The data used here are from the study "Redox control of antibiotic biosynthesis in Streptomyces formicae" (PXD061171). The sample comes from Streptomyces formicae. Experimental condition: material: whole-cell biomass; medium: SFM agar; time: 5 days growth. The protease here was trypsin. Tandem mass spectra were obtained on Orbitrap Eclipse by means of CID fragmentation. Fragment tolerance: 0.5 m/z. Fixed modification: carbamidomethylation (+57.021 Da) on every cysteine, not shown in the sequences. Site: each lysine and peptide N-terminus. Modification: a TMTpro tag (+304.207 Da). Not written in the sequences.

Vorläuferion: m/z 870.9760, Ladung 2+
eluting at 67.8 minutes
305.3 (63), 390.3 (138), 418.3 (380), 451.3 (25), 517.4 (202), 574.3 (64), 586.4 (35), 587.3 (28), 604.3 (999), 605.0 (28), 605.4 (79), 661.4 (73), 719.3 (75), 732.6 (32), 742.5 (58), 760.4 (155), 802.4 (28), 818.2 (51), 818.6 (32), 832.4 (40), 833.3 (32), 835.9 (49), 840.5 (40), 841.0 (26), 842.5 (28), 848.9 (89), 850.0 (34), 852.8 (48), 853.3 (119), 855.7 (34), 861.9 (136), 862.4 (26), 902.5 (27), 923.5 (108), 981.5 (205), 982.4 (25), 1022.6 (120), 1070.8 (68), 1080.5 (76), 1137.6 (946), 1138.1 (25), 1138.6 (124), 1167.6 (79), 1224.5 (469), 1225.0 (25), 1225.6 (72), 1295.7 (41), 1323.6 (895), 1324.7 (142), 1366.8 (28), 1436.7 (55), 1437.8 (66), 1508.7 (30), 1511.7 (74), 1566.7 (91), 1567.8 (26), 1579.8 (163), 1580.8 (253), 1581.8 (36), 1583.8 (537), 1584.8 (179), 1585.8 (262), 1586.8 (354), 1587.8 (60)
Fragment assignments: 604.3 = y6, 719.3 = y7 +D, 981.5 = y9 +YV, 1080.5 = y10 +V, 1167.6 = y11 +S, 1224.5 = y12 +G, 1323.6 = y13 +V, 418.3 = b1 +I, 517.4 = b2 +V, 574.3 = b3 +G, 661.4 = b4 +S, 760.4 = b5 +V, 923.5 = b6 +Y, 1022.6 = b7 +V, 1137.6 = b8 +D, 1295.7 = b10 +GT, 1366.8 = b11 +A, 1437.8 = b12 +A, 1566.7 = b13 +E, 586.4 = y6-H2O, 742.5 = b5-H2O, 390.3 = a1, 732.6 = a5, 861.9 = parent-H2O 2+, 982.4 = y9 M+1, 1324.7 = y13 M+1, 1567.8 = b13 M+1
Peptide matches:
* IVGSVYVDGTAAER (prob. 0.99)
Mods: only the fixed ones | Formula: C70[13C]7H126N18[15N]2O25 | Theoretical neutral mass: 1739.9379 Da | Mass error: -0.2 ppm | Intensity explained: 64% | Protein match: TraB protein (KY5_2571, A0A291Q7A6) | Taxon: Streptomyces formicae